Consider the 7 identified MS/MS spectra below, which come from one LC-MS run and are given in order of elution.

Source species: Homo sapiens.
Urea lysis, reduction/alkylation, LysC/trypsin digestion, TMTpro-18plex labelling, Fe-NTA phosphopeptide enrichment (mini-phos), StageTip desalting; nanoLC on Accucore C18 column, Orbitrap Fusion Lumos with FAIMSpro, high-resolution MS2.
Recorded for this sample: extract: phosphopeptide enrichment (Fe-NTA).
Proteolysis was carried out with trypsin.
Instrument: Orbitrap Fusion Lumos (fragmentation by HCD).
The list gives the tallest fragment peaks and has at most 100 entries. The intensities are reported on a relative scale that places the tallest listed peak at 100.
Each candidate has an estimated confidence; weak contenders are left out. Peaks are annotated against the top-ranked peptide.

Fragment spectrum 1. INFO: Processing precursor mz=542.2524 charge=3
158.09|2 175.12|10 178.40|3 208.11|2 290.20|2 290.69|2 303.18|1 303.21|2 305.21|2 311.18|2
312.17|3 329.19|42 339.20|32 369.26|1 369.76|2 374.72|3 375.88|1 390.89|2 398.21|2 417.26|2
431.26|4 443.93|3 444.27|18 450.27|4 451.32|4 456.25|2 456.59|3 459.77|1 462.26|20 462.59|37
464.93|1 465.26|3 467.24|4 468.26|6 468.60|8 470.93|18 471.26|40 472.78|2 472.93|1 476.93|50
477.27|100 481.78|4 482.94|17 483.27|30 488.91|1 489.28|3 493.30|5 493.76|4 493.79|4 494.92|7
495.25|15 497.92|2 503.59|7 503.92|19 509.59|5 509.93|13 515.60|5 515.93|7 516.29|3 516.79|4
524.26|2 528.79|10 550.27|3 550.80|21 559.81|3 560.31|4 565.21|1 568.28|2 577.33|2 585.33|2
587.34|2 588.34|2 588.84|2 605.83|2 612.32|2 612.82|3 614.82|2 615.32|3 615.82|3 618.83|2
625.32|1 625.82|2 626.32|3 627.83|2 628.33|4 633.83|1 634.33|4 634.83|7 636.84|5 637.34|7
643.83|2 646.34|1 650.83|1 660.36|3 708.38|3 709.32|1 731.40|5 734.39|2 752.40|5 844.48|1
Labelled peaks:
| m/z | ion |
|---|---|
| 158.09 | y1-NH3 |
| 175.12 | y1 |
| 305.21 | whole tag |
| 311.18 | y3-H2O |
| 312.17 | y3-NH3 |
| 329.19 | y3 |
| 339.20 | b3 2+ |
| 374.72 | b4 2+ |
| 398.21 | y4-H3PO4 |
| 431.26 | b5 2+ |
| 472.78 | b6-H2O 2+ |
| 481.78 | b6 2+ |
| 509.59 | p-H3PO4 3+ |
| 516.29 | b7-H3PO4 2+ |
| 516.79 | b7-H3PO4 2+ isotope |
| 565.21 | y5-H3PO4 |
| 660.36 | b3-NH3 |
| 731.40 | b4-NH3 |
| 844.48 | b5-NH3 |
Candidate sequences:
  [TMTpro]-RTDALTS[Phospho]S[Phospho]PGR - 0.85
  [TMTpro]-RTDALT[Phospho]SS[Phospho]PGR - 0.15
Share of listed intensity explained: 18%
From protein: DNA replication licensing factor MCM2 (MCM2, P49736)
Residues: 34-44
Species: Homo sapiens
Measured neutral mass: 1623.735 Da
Stretches of unproven order: R1-D3, P9-G10

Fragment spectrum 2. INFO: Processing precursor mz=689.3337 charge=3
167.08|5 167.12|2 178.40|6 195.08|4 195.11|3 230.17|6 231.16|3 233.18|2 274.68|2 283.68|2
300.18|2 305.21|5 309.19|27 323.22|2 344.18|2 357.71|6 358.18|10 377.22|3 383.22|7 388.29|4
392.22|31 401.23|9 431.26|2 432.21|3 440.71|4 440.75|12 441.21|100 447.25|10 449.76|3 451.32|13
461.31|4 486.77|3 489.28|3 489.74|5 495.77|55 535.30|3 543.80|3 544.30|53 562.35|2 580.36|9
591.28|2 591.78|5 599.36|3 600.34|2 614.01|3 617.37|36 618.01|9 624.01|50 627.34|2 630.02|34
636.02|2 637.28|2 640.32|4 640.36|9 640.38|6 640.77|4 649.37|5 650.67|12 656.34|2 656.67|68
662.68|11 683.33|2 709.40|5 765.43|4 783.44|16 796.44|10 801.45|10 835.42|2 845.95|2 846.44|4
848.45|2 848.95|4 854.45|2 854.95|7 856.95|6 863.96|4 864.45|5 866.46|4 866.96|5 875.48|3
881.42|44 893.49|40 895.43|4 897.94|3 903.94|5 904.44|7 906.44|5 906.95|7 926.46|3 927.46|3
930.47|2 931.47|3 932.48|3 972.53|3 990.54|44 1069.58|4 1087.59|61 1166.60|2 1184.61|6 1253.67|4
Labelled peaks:
| m/z | ion |
|---|---|
| 167.12 | int PP-CO |
| 195.11 | int PP |
| 231.16 | b1 2+ |
| 274.68 | b2 2+ |
| 305.21 | whole tag |
| 309.19 | b3-H3PO4 2+ |
| 357.71 | b4-H3PO4 2+ |
| 358.18 | b3 2+ |
| 441.21 | b5-H3PO4 2+ |
| 447.25 | y5 2+ |
| 451.32 | y1 |
| 461.31 | b1 |
| 486.77 | y6-H2O 2+ |
| 489.74 | b6-H3PO4 2+ |
| 495.77 | y6 2+ |
| 535.30 | y7-H2O 2+ |
| 544.30 | y7 2+ |
| 562.35 | y2-H2O |
| 580.36 | y2 |
| 617.37 | b3-H3PO4 |
| 627.34 | y9-H3PO4 2+ |
| 637.28 | int PPPSEE |
| 656.67 | p-H3PO4 3+ |
| 683.33 | p-H2O 3+ |
| 709.40 | y3 |
| 796.44 | y4 |
| 875.48 | y5-H2O |
| 881.42 | b5-H3PO4 |
| 893.49 | y5 |
| 972.53 | y6-H2O |
| 990.54 | y6 |
| 1069.58 | y7-H2O |
| 1087.59 | y7 |
| 1253.67 | y9-H3PO4 |
Candidate sequences:
  [TMTpro]-RSS[Phospho]PS[Phospho]PPPSEEK[TMTpro] - 0.95
  [TMTpro]-RS[Phospho]SPS[Phospho]PPPSEEK[TMTpro] - 0.05
Share of listed intensity explained: 61%
From protein: Sorting nexin-11 (SNX11, Q9Y5W9)
Residues: 190-201
Species: Homo sapiens
Measured neutral mass: 2064.979 Da
Stretches of unproven order: P4-S5

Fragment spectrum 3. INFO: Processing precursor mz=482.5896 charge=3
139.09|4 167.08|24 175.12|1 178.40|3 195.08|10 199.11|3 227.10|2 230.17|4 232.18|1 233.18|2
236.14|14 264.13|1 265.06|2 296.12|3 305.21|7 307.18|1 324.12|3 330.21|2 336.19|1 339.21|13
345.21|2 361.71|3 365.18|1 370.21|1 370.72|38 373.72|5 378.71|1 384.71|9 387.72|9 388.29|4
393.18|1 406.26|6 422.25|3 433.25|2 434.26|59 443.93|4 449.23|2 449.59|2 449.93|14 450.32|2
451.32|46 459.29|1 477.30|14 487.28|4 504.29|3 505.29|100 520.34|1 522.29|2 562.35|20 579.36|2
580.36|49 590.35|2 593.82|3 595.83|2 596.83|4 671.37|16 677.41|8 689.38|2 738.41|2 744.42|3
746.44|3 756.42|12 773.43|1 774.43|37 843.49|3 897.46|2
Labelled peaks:
| m/z | ion |
|---|---|
| 199.11 | int PE-CO |
| 227.10 | int PE |
| 265.06 | int PS[Phospho] |
| 305.21 | whole tag |
| 330.21 | y3-H2O 2+ |
| 339.21 | y3 2+ |
| 373.72 | y4-H3PO4 2+ |
| 406.26 | a1 |
| 422.25 | y5-H3PO4 2+ |
| 434.26 | b1 |
| 449.93 | p-H3PO4 3+ |
| 451.32 | y1 |
| 477.30 | a2 |
| 487.28 | b2-H2O |
| 505.29 | b2 |
| 562.35 | y2-H2O |
| 580.36 | y2 |
| 671.37 | b4-H3PO4 |
| 677.41 | y3 |
| 746.44 | y4-H3PO4 |
| 843.49 | y5-H3PO4 |
| 897.46 | b6-H3PO4 |
Candidate sequences:
  [TMTpro]-EAPS[Phospho]PEK[TMTpro] - 0.99
Share of listed intensity explained: 62%
From protein: Unconventional myosin-IXb (MYO9B, Q13459)
Residues: 1119-1125
Species: Homo sapiens
Measured neutral mass: 1444.747 Da
Stretches of unproven order: P3-S4

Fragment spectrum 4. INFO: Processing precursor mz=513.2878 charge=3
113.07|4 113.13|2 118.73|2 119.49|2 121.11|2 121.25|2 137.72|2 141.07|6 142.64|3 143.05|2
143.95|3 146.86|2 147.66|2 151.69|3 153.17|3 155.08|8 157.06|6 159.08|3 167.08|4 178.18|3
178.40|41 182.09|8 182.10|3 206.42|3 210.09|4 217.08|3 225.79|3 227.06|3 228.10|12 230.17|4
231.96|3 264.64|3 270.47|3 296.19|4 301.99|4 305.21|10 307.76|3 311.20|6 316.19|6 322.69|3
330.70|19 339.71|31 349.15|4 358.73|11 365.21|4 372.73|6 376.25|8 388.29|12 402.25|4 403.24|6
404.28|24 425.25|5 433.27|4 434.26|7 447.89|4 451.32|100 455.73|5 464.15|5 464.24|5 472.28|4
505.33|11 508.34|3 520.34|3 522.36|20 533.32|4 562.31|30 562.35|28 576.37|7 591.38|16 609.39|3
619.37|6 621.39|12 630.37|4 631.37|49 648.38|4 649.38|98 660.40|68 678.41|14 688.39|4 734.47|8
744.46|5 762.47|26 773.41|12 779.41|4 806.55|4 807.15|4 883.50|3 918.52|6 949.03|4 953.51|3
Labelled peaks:
| m/z | ion |
|---|---|
| 141.07 | int TG-H2O |
| 159.08 | int TG |
| 296.19 | y3-H3PO4 2+ |
| 305.21 | whole tag |
| 339.71 | y4-H3PO4 2+ |
| 404.28 | b1 |
| 451.32 | y1 |
| 505.33 | b2 |
| 522.36 | y2 |
| 562.35 | b3 |
| 591.38 | y3-H3PO4 |
| 621.39 | a4 |
| 631.37 | b4-H2O |
| 649.38 | b4 |
| 678.41 | y4-H3PO4 |
| 734.47 | a5 |
| 744.46 | b5-H2O |
| 762.47 | b5 |
| 918.52 | b7-H3PO4 |
Candidate sequences:
  [TMTpro]-VTGSLSS[Phospho]AK[TMTpro] - 0.95
  [TMTpro]-VTGSLS[Phospho]SAK[TMTpro] - 0.05
Share of listed intensity explained: 51%
From protein: Flap endonuclease 1 (FEN1, P39748)
Residues: 346-354
Species: Homo sapiens
Measured neutral mass: 1536.842 Da
Stretches of unproven order: S6-S7

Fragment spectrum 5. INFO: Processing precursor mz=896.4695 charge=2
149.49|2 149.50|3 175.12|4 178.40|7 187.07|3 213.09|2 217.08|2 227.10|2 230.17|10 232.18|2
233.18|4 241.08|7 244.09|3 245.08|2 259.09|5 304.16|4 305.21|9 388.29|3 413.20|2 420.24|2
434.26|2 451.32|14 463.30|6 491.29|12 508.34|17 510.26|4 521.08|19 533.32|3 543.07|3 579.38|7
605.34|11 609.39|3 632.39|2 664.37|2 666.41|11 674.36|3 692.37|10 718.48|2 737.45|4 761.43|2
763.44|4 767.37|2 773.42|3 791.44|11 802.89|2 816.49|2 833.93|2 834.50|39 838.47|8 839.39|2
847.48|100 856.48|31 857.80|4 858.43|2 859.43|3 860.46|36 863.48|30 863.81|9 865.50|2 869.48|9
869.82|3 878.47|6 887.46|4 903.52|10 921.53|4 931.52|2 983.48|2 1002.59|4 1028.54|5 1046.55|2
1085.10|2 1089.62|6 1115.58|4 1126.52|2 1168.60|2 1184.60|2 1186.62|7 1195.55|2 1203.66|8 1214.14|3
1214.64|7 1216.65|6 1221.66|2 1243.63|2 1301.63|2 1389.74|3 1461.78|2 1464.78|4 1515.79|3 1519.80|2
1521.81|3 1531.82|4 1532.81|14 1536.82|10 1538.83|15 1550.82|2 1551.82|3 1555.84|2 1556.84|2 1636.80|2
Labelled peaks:
| m/z | ion |
|---|---|
| 305.21 | whole tag |
| 451.32 | y1 |
| 463.30 | a1 |
| 491.29 | b1 |
| 508.34 | y2 |
| 579.38 | y3 |
| 605.34 | b2 |
| 664.37 | a3 |
| 666.41 | y4 |
| 674.36 | b3-H2O |
| 692.37 | b3 |
| 737.45 | y5 |
| 763.44 | a4 |
| 773.42 | b4-H2O |
| 791.44 | b4 |
| 816.49 | y6-H2O |
| 834.50 | y6 |
| 847.48 | p-H3PO4 2+ |
| 860.46 | b5-H3PO4 |
| 887.46 | p-H2O 2+ |
| 903.52 | y7-H3PO4 |
| 983.48 | y7-H2O |
| 1002.59 | y8-H3PO4 |
| 1028.54 | b7-H3PO4 |
| 1089.62 | y9-H3PO4 |
| 1115.58 | b8-H3PO4 |
| 1126.52 | b7 |
| 1186.62 | b9-H3PO4 |
| 1195.55 | b8-H2O |
| 1203.66 | y10-H3PO4 |
| 1243.63 | b10-H3PO4 |
| 1301.63 | y10 |
Candidate sequences:
  [TMTpro]-WNSVS[Phospho]PASAGK[TMTpro] - 0.99
Share of listed intensity explained: 53%
From protein: Protein LYRIC (MTDH, Q86UE4)
Residues: 304-314
Species: Homo sapiens
Measured neutral mass: 1790.924 Da
Stretches of unproven order: none

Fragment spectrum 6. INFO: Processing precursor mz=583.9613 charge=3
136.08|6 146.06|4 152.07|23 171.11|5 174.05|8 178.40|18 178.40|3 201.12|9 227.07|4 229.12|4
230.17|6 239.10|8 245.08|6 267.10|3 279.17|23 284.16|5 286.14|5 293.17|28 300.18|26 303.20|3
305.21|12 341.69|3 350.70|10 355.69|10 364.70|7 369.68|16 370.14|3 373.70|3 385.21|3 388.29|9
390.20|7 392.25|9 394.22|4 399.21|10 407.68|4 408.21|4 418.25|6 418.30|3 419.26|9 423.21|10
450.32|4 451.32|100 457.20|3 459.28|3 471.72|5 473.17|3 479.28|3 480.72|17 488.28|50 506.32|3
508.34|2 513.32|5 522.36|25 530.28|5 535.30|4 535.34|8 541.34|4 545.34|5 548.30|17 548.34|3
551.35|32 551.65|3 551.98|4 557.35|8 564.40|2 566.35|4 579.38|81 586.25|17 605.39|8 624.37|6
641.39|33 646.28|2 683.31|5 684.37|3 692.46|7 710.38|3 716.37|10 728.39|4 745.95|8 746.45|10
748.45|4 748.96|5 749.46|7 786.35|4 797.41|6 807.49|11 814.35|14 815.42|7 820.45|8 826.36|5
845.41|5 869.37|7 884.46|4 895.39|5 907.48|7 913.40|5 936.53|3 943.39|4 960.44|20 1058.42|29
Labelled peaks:
| m/z | ion |
|---|---|
| 286.14 | int DLG |
| 305.21 | whole tag |
| 419.26 | b1 |
| 451.32 | y1 |
| 473.17 | int PMED |
| 488.28 | b2-H3PO4 |
| 522.36 | y2 |
| 579.38 | y3 |
| 586.25 | b2 |
| 683.31 | b3 |
| 692.46 | y4 |
| 716.37 | b4-H3PO4 |
| 786.35 | a4 |
| 807.49 | y5 |
| 814.35 | b4 |
| 845.41 | b5-H3PO4 |
| 936.53 | y6 |
| 943.39 | b5 |
| 960.44 | b6-H3PO4 |
| 1058.42 | b6 |
Candidate sequences:
  [TMTpro]-NS[Phospho]PMEDLGAK[TMTpro] - 0.99
Share of listed intensity explained: 41%
From protein: TBC1 domain family member 9B (TBC1D9B, Q66K14)
Residues: 462-471
Species: Homo sapiens
Measured neutral mass: 1748.862 Da
Stretches of unproven order: none

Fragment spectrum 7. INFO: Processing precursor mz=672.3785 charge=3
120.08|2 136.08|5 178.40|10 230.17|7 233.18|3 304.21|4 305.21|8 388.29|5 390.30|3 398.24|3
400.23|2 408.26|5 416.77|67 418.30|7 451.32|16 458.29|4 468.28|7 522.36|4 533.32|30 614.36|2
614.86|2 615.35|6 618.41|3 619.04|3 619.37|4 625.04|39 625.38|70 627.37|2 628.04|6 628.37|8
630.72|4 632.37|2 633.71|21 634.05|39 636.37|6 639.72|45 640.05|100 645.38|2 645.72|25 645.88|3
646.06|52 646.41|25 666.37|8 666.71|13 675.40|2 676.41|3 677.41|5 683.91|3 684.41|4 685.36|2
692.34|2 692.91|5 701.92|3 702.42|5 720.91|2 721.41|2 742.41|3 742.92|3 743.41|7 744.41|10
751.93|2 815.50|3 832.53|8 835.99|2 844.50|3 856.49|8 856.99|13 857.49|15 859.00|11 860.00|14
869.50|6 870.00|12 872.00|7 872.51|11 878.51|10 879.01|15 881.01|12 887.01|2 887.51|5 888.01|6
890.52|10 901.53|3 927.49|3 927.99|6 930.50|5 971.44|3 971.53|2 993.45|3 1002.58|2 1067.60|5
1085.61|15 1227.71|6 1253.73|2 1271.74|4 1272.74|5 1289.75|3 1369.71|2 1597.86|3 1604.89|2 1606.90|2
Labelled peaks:
| m/z | ion |
|---|---|
| 304.21 | y2 2+ |
| 305.21 | whole tag |
| 390.30 | a1 |
| 408.26 | y4-NH3 2+ |
| 416.77 | y4 2+ |
| 418.30 | b1 |
| 451.32 | y1 |
| 458.29 | y5-H3PO4 2+ |
| 533.32 | b2 |
| 618.41 | a3 |
| 636.37 | y9-H3PO4 2+ |
| 639.72 | p-H3PO4 3+ |
| 640.05 | p-H3PO4 3+ isotope |
| 646.41 | b3 |
| 666.37 | p-H2O 3+ |
| 666.71 | p-H2O 3+ isotope |
| 685.36 | y9 2+ |
| 692.91 | y10-H3PO4 2+ |
| 815.50 | y4-NH3 |
| 832.53 | y4 |
| 844.50 | b5 |
| 901.53 | b6 |
| 1002.58 | b7 |
| 1085.61 | b8-H3PO4 |
| 1271.74 | y9-H3PO4 |
| 1272.74 | y9-H3PO4 isotope |
| 1369.71 | y9 |
Candidate sequences:
  [TMTpro]-LDIPTGTT[Phospho]PQRK[TMTpro] - 0.99
Share of listed intensity explained: 40%
From protein: Kinesin-like protein KIF11 (KIF11, P52732)
Residues: 919-930
Species: Homo sapiens
Measured neutral mass: 2014.114 Da
Stretches of unproven order: P4-T5, P9-Q10